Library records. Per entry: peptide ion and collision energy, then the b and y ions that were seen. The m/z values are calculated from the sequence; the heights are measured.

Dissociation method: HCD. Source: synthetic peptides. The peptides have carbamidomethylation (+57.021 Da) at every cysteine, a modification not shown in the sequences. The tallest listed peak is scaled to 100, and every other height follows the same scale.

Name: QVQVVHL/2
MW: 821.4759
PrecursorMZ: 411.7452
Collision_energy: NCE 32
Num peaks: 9
132.102 27 y(1)
228.134 14 b(2)
269.161 100 y(2)
346.198 10 b(6)++
368.229 30 y(3)
467.298 17 y(4)
595.356 12 y(5)
691.389 4 b(6)
694.425 4 y(6)

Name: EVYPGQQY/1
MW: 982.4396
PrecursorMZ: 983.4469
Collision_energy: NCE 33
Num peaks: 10
182.081 5 y(1)
229.118 8 b(2)
310.140 12 y(2)
392.182 2 b(3)
438.198 4 y(3)
495.220 3 y(4)
546.256 6 b(5)
592.273 100 y(5)
674.314 2 b(6)
755.336 23 y(6)

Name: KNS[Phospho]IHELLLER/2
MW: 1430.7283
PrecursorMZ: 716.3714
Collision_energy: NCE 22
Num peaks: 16
175.119 24 y(1)
243.145 25 b(2)
304.162 10 y(2)
410.144 12 b(3)
417.246 14 y(3)
530.330 14 y(4)
643.414 19 y(5)
652.324 100 y(10)++
660.286 15 b(5)
772.456 23 y(6)
789.329 14 b(6)
909.515 62 y(7)
1015.497 14 b(8)
1022.599 20 y(8)
1189.598 19 y(9)
1257.624 15 b(10)

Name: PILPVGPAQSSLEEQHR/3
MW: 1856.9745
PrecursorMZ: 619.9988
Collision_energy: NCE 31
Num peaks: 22
175.119 19 y(1)
211.144 100 b(2)
312.178 8 y(2)
324.228 25 b(3)
440.236 10 y(3)
493.239 4 y(8)++
569.279 10 y(4)
577.371 12 b(6)
592.786 4 y(10)++
641.313 19 y(11)++
669.823 46 y(12)++
698.322 15 y(5)
719.358 8 y(13)++
767.884 69 y(14)++
811.406 10 y(6)
824.426 27 y(15)++
898.438 15 y(7)
985.470 29 y(8)
1113.528 6 y(9)
1184.565 4 y(10)
1281.618 6 y(11)
1338.640 8 y(12)

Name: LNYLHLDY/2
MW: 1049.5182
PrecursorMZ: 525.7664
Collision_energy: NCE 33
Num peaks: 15
182.081 61 y(1)
228.134 87 b(2)
297.108 20 y(2)
391.198 22 b(3)
410.192 5 y(3)
412.203 3 y(6)++
435.229 2 b(7)++
504.282 2 b(4)
547.251 100 y(4)
641.341 37 b(5)
660.335 33 y(5)
754.425 5 b(6)
823.398 46 y(6)
869.452 10 b(7)
937.441 49 y(7)

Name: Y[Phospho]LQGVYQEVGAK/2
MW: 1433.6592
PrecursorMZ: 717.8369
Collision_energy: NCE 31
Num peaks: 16
147.113 7 y(1)
218.150 4 y(2)
275.171 28 y(3)
357.121 29 b(2)
374.240 19 y(4)
397.706 4 y(7)++
485.180 23 b(3)
503.282 18 y(5)
539.780 6 y(10)++
542.201 18 b(4)
631.341 19 y(6)
641.269 6 b(5)
794.404 88 y(7)
893.473 16 y(8)
950.494 100 y(9)
1078.553 19 y(10)

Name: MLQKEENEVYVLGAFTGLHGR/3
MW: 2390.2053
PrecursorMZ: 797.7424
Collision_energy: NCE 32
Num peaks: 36
175.119 4 y(1)
232.140 8 y(2)
245.132 7 b(2)
320.680 3 y(6)++
369.199 9 y(3)
373.190 6 b(3)
394.214 5 y(7)++
429.733 3 y(8)++
437.210 2 b(7)++
458.243 7 y(9)++
482.283 4 y(4)
501.285 2 b(4)
501.732 25 b(8)++
514.785 9 y(10)++
539.305 20 y(5)
551.266 18 b(9)++
564.320 2 y(11)++
630.328 3 b(5)
632.798 12 b(10)++
640.353 24 y(6)
645.851 1 y(12)++
682.332 5 b(11)++
759.371 5 b(6)
787.421 28 y(7)
858.458 20 y(8)
873.413 4 b(7)
915.480 100 y(9)
1002.456 21 b(8)
1010.018 2 y(18)++
1028.564 49 y(10)
1101.525 27 b(9)
1127.632 14 y(11)
1264.588 15 b(10)
1290.695 11 y(12)
1363.656 6 b(11)
1389.764 1 y(13)